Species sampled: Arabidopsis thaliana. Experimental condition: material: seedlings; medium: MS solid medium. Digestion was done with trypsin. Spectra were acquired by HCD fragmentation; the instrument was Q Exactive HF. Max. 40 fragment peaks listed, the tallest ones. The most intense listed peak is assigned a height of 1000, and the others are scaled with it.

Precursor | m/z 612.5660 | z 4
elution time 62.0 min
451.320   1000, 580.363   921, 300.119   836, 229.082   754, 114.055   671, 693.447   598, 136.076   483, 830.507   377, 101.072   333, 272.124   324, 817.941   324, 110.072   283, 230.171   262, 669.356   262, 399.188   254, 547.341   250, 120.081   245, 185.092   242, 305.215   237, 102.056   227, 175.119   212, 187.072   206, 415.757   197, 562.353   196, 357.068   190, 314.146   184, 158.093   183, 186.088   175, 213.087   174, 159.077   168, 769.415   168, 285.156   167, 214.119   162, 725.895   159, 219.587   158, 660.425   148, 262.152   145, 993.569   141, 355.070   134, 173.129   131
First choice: (+42.01)-ADAVNAQTPSLSEQYHLEK(+304.21) 99%
Chemical formula: C100[13C]7H168N26[15N]2O37
Monoisotopic mass: 2446.2301 Da
Error: +2.0 ppm
Backbone bonds with an ion: 13 of 18
Protein match: Cytochrome c oxidase subunit 6b-1 (COX6B-1, Q9S7L9)
Location: 2-20
Taxon: Arabidopsis thaliana
Observed mass: 2446.235 Da
Annotation:
- immonium Q, 101.072
- immonium E, 102.056
- immonium H, 110.072
- b1+, 114.055
- immonium Y, 136.076
- NA-CO internal, 158.093
- DA-CO internal, 159.077
- PS internal, 185.092
- NA internal, 186.088
- DA internal, 187.072
- VN internal, 214.119
- b2+, 229.082
- a3+, 272.124
- AVN internal, 285.156
- b3+, 300.119
- cleaved tag, 305.215
- NAQ internal, 314.146
- b4+, 399.188
- y4++, 415.757
- y1+, 451.320
- y2-H2O+, 562.353
- y2+, 580.363
- y8++, 669.356
- y3+, 693.447
- y9++, 725.895
- y10++, 769.415
- y11++, 817.941
- y4+, 830.507
- y5+, 993.569